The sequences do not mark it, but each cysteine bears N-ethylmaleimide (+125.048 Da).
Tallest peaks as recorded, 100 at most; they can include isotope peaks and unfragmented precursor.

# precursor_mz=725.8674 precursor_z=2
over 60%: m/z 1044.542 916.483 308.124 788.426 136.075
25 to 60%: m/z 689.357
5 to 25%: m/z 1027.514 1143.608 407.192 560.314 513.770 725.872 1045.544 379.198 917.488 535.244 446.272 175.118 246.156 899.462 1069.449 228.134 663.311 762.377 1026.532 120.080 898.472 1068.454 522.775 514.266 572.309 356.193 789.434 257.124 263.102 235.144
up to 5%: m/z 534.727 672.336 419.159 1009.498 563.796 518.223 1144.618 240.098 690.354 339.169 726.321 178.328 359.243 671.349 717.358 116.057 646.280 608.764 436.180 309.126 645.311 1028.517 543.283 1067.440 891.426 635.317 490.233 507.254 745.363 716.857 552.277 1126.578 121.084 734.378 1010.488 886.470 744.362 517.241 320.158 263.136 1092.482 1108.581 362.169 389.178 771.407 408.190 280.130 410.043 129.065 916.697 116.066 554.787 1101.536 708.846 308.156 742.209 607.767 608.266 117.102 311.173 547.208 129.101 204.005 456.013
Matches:
* SGYVQQVENSIAR | 99%
PTMs: none; Molecular formula: C61H99N19O22; Calculated mass: 1449.7212 Da; Precursor mass error: -0.7 ppm; Observed mass: 1449.720 Da; Specificity: one end was not made by the enzyme
Ions assigned:
- 175.12: y1
- 246.16: y2
- 359.24: y3
- 446.27: y4
- 560.31: y5
- 689.36: y6
- 788.43: y7
- 916.48: y8
- 1044.54: y9
- 522.78: y9++
- 1143.61: y10
- 572.31: y10++
- 308.12: b3
- 407.19: b4
- 663.31: b6
- 762.38: b7
- 891.43: b8
- 543.28: y5-NH3
- 671.35: y6-H2O
- 672.34: y6-NH3
- 898.47: y8-H2O
- 899.46: y8-NH3
- 1026.53: y9-H2O
- 1027.51: y9-NH3
- 513.77: y9-H2O++
- 514.27: y9-NH3++
- 1126.58: y10-NH3
- 563.80: y10-NH3++
- 389.18: b4-H2O
- 517.24: b5-H2O
- 518.22: b5-NH3
- 646.28: b6-NH3
- 744.36: b7-H2O
- 280.13: a3
- 379.20: a4
- 635.32: a6
- 734.38: a7
- 716.86: precursor-H2O++
- 717.36: precursor-NH3++
- 725.87: precursor++
- 228.13: int(VQ)
- 257.12: int(QQ)
- 320.16: int(GYV)
- 356.19: int(VQQ)
- 136.08: Imm-Y
- 309.13: b3 iso1
- 789.43: y7 iso1
- 917.49: y8 iso1
- 1028.52: y9-NH3 iso1
- 1045.54: y9 iso1
- 1144.62: y10 iso1

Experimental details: Organisms in this study: Yarrowia lipolytica and Rhodotorula toruloides. The sample: strain: IFO0880; material: cells; method: label-free data-dependent acquisition, Orbitrap Fusion Lumos. The protease here was trypsin. Fragmentation method: HCD.